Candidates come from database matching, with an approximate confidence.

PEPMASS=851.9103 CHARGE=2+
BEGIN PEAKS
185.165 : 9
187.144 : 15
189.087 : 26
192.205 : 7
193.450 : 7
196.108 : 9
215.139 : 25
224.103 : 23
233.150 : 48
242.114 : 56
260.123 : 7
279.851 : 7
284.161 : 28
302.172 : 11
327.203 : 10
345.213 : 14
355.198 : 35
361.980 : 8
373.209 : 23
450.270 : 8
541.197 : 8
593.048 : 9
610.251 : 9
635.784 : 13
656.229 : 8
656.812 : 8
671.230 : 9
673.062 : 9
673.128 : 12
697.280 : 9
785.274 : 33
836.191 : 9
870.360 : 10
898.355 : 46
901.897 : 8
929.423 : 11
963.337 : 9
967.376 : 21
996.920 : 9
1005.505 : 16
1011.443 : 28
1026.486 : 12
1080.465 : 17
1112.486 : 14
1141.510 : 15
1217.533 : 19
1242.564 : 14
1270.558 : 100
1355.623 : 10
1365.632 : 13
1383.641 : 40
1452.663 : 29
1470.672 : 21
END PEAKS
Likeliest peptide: GTTLINSSHDDELSTL 0.99
Chemical formula: C70H115N19O30; Calculated mass: 1701.8057 Da; Precursor error: +0.2 ppm; Intensity explained: 56%; Neutral mass: 1701.806 Da; Residues whose order the peaks leave open: G1-T3, N6-S8, H9-D10, T15-L16
Marked peaks:
BEGIN PEAKS
185.165 : 9 "?"
187.144 : 15 "?"
189.087 : 26 "ST internal"
192.205 : 7 "?"
193.450 : 7 "?"
196.108 : 9 "?"
215.139 : 25 "y2-H2O"
224.103 : 23 "?"
233.150 : 48 "y2"
242.114 : 56 "b3-H2O"
260.123 : 7 "b3"
279.851 : 7 "?"
284.161 : 28 "?"
302.172 : 11 "y3-H2O"
327.203 : 10 "?"
345.213 : 14 "a4"
355.198 : 35 "b4-H2O"
361.980 : 8 "?"
373.209 : 23 "b4"
450.270 : 8 "?"
541.197 : 8 "?"
593.048 : 9 "?"
610.251 : 9 "?"
635.784 : 13 "b12^2+"
656.229 : 8 "?"
656.812 : 8 "y12-H2O^2+"
671.230 : 9 "?"
673.062 : 9 "?"
673.128 : 12 "?"
697.280 : 9 "?"
785.274 : 33 "?"
836.191 : 9 "?"
870.360 : 10 "?"
898.355 : 46 "?"
901.897 : 8 "?"
929.423 : 11 "y8"
963.337 : 9 "?"
967.376 : 21 "?"
996.920 : 9 "?"
1005.505 : 16 "?"
1011.443 : 28 "?"
1026.486 : 12 "b10"
1080.465 : 17 "?"
1112.486 : 14 "?"
1141.510 : 15 "b11"
1217.533 : 19 "y11"
1242.564 : 14 "a12"
1270.558 : 100 "b12"
1355.623 : 10 "?"
1365.632 : 13 "b13-H2O"
1383.641 : 40 "b13"
1452.663 : 29 "b14-H2O"
1470.672 : 21 "b14"
END PEAKS

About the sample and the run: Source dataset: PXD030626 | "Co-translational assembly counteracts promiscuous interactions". organism=Saccharomyces cerevisiae. Sample conditions: material: affinity pull-down eluate. Enzymatic digestion was performed using trypsin. Analysis was carried out on Orbitrap Fusion Lumos. Fragment m/z values are singly charged equivalents where a charge could be assigned, and as recorded otherwise.